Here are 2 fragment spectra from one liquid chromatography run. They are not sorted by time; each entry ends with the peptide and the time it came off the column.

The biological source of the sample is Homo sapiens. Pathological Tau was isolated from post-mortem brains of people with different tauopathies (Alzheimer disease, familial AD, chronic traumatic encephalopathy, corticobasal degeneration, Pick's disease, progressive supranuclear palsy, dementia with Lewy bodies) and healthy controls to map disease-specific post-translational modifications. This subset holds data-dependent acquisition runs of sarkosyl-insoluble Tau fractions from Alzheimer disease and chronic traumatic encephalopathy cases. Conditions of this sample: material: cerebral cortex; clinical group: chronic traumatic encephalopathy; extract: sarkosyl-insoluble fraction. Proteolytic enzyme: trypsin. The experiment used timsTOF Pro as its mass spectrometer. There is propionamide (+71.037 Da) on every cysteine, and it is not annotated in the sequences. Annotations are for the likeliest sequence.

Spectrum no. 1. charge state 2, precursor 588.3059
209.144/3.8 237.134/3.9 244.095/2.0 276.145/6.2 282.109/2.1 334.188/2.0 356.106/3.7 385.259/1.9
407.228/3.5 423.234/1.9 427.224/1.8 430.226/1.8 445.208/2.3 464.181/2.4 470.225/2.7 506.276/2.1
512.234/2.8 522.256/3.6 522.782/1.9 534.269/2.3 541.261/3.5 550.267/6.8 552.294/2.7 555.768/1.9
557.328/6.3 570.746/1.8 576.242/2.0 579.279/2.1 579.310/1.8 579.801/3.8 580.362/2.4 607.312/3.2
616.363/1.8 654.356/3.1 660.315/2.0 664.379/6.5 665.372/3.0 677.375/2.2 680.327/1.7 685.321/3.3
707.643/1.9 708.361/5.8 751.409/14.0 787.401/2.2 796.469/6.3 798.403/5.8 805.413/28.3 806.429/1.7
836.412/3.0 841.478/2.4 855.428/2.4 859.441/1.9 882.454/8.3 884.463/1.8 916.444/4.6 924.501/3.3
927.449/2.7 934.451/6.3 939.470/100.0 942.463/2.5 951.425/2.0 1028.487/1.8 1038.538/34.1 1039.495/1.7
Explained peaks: 423.234 -> y3; 664.379 -> y5; 751.409 -> y6; 882.454 -> y7; 939.470 -> y8; 1038.538 -> y9; 237.134 -> b2; 534.269 -> y4-NH3; 276.145 -> b3-H2O; 836.412 -> b8-H2O; 430.226 -> internal SIQT
Assignment: HVGMSIQTFR
Conf.: 0.99
Not ruled out: n/a
Recorded at 35.5 min

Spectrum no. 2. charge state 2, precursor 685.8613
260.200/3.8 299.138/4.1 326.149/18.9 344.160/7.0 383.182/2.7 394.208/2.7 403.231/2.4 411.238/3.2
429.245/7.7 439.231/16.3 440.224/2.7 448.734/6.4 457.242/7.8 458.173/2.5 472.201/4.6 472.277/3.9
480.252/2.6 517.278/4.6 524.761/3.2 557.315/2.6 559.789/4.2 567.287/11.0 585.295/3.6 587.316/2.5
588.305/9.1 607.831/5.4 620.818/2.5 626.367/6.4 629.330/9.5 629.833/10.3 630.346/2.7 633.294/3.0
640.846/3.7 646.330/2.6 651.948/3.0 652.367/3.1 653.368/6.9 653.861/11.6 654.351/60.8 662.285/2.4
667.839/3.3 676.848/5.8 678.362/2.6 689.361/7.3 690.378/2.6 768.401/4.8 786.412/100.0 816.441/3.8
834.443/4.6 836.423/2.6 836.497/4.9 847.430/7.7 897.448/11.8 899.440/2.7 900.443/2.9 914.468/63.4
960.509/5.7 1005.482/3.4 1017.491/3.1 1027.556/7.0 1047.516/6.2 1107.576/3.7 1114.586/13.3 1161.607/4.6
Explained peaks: 403.231 -> y3; 517.278 -> y4; 588.305 -> y5; 689.361 -> y6; 786.412 -> y7; 914.468 -> y8; 1027.556 -> y9; 1114.586 -> y10; 344.160 -> b4; 457.242 -> b5; 585.295 -> b6; 768.401 -> y7-H2O; 897.448 -> y8-NH3; 448.734 -> y8-H2O++; 326.149 -> b4-H2O; 439.231 -> b5-H2O; 567.287 -> b6-H2O; 836.423 -> b9-H2O; 429.245 -> a5; 676.848 -> p-H2O++
Assignment: GAQSIQPTANLDR
Conf.: 0.99
Not ruled out: n/a
Recorded at 31.4 min